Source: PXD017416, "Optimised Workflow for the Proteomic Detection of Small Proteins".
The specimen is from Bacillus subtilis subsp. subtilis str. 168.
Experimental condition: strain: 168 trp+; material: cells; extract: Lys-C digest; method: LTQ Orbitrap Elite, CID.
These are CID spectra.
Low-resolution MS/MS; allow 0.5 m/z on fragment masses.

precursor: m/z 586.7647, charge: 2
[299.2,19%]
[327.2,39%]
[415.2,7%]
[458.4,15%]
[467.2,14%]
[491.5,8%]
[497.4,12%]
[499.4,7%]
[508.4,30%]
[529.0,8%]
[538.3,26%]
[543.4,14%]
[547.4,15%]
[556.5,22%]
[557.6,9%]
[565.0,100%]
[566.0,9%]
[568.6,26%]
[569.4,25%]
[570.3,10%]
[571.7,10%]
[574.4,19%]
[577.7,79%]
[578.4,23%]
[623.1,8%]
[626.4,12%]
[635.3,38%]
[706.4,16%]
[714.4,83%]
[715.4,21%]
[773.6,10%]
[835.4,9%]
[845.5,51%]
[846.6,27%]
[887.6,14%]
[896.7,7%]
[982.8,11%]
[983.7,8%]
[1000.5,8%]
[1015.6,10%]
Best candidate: [Carbamyl]-FFEAGSDQTK
Probability correct: 0.85
Formula: C51H73N13O19
Error: +0.2 ppm
Matched intensity: 21%
Backbone bonds with an ion: 3 of 9
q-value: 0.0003
Neutral mass: 1171.515 Da
Stretches of unproven order: F1-F2, G5-K10
Fragment matches:
mz,ion
467.2,b3+
538.3,b4+
577.7,precursor-H2O++
635.3,y6+
706.4,y7+
835.4,y8+